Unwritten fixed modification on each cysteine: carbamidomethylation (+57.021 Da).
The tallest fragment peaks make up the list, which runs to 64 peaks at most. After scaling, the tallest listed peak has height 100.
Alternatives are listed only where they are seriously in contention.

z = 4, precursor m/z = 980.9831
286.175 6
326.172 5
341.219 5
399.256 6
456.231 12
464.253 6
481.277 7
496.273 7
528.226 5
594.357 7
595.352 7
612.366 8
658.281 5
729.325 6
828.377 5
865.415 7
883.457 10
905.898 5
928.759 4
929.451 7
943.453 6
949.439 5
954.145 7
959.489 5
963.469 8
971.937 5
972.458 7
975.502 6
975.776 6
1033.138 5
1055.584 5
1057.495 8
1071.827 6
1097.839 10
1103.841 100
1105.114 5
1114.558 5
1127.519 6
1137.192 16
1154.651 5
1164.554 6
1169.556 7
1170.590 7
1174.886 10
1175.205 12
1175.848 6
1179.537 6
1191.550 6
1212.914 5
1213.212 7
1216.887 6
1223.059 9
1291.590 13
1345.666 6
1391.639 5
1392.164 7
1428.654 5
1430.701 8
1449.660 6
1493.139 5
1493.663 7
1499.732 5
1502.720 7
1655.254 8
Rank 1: ATLLNVPDLSDSIHSANASERDDISEIQSLASDHSGR [0.90]
Chemical formula: C161H262N50O64; Calculated mass: 3919.8784 Da; Precursor mass error: +6.3 ppm; Explained intensity: 52%; Cleavages seen: 17 of 36; Protein's organism: Homo sapiens; Precursor neutral mass: 3919.903 Da
Interpreted peaks:
286.175 6 b3
326.172 5 internal PDL
341.219 5 internal LLN
399.256 6 b4
456.231 12 y4
464.253 6 unknown
481.277 7 unknown
496.273 7 b5-NH3
528.226 5 internal PDLSD
594.357 7 b6-H2O
595.352 7 b6-NH3
612.366 8 b6
658.281 5 y6
729.325 6 y7
828.377 5 unknown
865.415 7 y16^2+
883.457 10 unknown
905.898 5 unknown
928.759 4 unknown
929.451 7 y9
943.453 6 y17^2+
949.439 5 unknown
954.145 7 unknown
959.489 5 unknown
963.469 8 unknown
971.937 5 unknown
972.458 7 unknown
975.502 6 unknown
975.776 6 unknown
1033.138 5 y29^3+
1055.584 5 unknown
1057.495 8 y10
1071.827 6 unknown
1097.839 10 unknown
1103.841 100 y31^3+
1105.114 5 unknown
1114.558 5 unknown
1127.519 6 unknown
1137.192 16 unknown
1154.651 5 unknown
1164.554 6 unknown
1169.556 7 unknown
1170.590 7 y11
1174.886 10 y33^3+
1175.205 12 unknown
1175.848 6 unknown
1179.537 6 y22^2+
1191.550 6 unknown
1212.914 5 unknown
1213.212 7 unknown
1216.887 6 unknown
1223.059 9 y23^2+
1291.590 13 y24^2+
1345.666 6 unknown
1391.639 5 y26^2+
1392.164 7 unknown
1428.654 5 unknown
1430.701 8 unknown
1449.660 6 unknown
1493.139 5 unknown
1493.663 7 unknown
1499.732 5 y14
1502.720 7 unknown
1655.254 8 y31^2+

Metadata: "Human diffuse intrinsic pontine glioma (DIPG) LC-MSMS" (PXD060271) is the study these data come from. The material is from Homo sapiens. The study examines how H3.3K27M oncohistones drive CREB5/ID1 expression to sustain stem-like states in diffuse intrinsic pontine glioma (DIPG) cells, and how CREB5 works with the chromatin remodeler BRG1. This dataset is an anti-Flag immunoprecipitation mass spectrometry experiment in DIPG cells, comparing a Flag-tagged bait with an empty vector control. Digestion protease: trypsin. Instrument: Q Exactive HF; fragmentation: HCD.